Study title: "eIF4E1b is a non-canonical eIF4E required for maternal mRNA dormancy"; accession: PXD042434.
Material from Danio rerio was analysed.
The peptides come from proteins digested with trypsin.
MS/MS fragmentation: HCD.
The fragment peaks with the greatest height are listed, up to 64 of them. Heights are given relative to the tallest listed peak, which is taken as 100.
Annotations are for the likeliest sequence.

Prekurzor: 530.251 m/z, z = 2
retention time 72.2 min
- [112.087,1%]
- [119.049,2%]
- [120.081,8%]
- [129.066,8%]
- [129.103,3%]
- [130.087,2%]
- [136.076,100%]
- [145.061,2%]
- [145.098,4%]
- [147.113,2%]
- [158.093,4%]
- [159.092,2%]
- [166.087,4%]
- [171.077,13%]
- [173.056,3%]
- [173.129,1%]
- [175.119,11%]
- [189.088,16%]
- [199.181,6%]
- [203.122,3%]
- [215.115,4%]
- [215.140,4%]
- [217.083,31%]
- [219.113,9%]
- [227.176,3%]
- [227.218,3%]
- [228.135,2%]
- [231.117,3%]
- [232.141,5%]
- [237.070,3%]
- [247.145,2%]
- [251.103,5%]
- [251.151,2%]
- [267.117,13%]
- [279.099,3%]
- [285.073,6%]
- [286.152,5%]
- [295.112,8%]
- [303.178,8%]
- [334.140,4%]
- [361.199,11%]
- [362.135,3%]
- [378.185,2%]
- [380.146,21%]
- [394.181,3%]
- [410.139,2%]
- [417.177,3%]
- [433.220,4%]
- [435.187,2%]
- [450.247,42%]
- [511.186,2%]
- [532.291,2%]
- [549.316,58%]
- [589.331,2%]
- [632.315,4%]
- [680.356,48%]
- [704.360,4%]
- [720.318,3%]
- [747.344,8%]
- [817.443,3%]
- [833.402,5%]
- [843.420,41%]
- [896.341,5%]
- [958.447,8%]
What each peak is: 175.119 [y1], 232.141 [y2], 303.178 [y3], 450.247 [y4], 549.316 [y5], 680.356 [y6], 843.420 [y7], 958.447 [y8], 217.083 [b2], 380.146 [b3], 511.186 [b4], 158.093 [y1-NH3], 215.115 [y2-NH3], 286.152 [y3-NH3], 433.220 [y4-NH3], 532.291 [y5-NH3], 362.135 [b3-H2O], 189.088 [a2], 129.066 [internal AG], 203.122 [internal MV-CO], 219.113 [internal FA], 231.117 [internal MV], 247.145 [internal VF], 251.103 [internal DY-CO], 267.117 [internal YM-CO], 279.099 [internal DY], 295.112 [internal YM], 378.185 [internal MVF], 394.181 [internal YMV], 410.139 [internal DYM], 112.087 [immonium R-NH3], 120.081 [immonium F], 136.076 [immonium Y]
Rank 1: TDYMVFAGR
Certainty: confident
Share of listed intensity explained: 80%; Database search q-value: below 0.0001; From protein: Bifunctional UDP-N-acetylglucosamine transferase and deubiquitinase ALG13 isoform X1 (alg13, A0AC58I980); Residues: 275-283; Precursor neutral mass: 1058.487 Da